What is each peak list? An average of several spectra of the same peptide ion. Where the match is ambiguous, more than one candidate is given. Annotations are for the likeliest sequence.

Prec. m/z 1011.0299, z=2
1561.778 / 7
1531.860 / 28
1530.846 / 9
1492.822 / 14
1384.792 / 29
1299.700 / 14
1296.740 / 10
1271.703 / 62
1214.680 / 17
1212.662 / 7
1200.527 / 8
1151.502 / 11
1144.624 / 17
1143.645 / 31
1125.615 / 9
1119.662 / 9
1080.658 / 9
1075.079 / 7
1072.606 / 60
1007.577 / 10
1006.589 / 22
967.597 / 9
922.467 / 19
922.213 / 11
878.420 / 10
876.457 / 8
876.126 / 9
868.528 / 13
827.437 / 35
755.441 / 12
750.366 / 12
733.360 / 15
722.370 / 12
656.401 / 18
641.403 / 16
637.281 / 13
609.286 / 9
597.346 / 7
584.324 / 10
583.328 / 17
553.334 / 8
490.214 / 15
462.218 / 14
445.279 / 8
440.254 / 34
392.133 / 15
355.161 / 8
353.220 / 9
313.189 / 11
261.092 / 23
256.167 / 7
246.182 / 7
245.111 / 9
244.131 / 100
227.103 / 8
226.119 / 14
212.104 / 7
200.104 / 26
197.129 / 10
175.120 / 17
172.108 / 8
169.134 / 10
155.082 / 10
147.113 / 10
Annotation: y1 175.120, y10 1072.606, y11 1143.645, y12 1214.680, y13 1271.703, y14 1384.792, y15 1531.860, b2 155.082, b5 490.214, b6 637.281, b7 750.366, b9 878.420, y6-NH3 641.403, y11-H2O 1125.615, a5 462.218, a6 609.286, a7 722.370, internal GAA 200.104, internal LGAA 313.189
Ranking:
1. PGMGFFLGAAPETSLSVLAR (prob. 0.90)
Modified residues: none; Share of listed intensity explained: 39%; Bonds covered: 8 of 19; Order taken from the database: P1-G2, M3-F5, P11-A19

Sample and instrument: Source species: Escherichia coli. These are HCD spectra.